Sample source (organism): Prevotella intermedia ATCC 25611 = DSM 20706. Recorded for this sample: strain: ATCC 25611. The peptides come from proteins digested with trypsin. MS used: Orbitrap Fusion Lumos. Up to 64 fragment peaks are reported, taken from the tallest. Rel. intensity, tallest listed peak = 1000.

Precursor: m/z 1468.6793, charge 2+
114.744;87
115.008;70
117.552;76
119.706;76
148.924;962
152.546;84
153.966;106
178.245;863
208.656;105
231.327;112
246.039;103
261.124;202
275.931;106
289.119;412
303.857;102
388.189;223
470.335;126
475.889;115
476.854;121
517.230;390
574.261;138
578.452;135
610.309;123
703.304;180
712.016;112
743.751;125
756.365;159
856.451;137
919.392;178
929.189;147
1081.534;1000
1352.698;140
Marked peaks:
m/z 756.365: y6
m/z 1081.534: y9
m/z 1352.698: y12
m/z 289.119: b2
m/z 388.189: b3
m/z 517.230: b4
m/z 261.124: a2
m/z 574.261: int. PSQFN
m/z 703.304: int. PSQFNE
Peptide candidates: {"[Delta:H(2)C(2)]-DFVEMPSQFNESFASIPEVFNNYAK": "35%"}